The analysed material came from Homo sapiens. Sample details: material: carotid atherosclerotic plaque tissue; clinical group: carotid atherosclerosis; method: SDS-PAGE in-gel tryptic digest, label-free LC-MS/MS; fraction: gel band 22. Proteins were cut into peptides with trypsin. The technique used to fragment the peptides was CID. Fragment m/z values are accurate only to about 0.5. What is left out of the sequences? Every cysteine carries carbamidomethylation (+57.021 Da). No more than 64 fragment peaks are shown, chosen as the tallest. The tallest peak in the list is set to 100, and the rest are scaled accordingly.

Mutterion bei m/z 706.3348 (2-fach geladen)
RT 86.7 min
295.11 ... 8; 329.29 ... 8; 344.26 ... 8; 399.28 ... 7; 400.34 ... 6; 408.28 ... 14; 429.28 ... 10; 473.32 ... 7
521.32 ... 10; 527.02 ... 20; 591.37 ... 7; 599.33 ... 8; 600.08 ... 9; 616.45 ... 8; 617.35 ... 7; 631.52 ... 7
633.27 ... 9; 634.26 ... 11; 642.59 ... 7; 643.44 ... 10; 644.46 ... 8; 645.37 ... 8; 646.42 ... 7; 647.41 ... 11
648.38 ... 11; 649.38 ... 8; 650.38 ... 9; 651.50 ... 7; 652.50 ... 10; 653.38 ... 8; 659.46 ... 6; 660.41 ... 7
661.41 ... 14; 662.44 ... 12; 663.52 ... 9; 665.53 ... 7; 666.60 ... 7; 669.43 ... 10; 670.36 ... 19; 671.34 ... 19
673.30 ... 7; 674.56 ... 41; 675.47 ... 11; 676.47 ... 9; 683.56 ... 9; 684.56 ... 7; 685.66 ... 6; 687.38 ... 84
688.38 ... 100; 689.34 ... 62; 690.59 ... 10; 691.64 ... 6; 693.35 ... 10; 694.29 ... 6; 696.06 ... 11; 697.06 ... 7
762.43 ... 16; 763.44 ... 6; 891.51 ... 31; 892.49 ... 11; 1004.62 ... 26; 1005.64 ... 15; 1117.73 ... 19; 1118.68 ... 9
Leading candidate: M[+15.9949]M[+15.9949]LLENCLVEK
Probability correct: 90%
PTMs: oxidation on M1 and oxidation on M2; Share of listed intensity explained: 20%; Bonds covered: 5 of 10; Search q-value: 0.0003; Source protein: Secreted frizzled-related protein 4 (SFRP4, Q6FHJ7); Protein positions: 265-275; Protein's organism: Homo sapiens
Interpreted peaks:
y5	648.38
y6	762.43
y7	891.51
y8	1004.62
y9	1117.73
b2	295.11
b3	408.28
b4	521.32
b5	650.38
y6 13C	763.44
y7 13C	892.49
y8 13C	1005.64
y9 13C	1118.68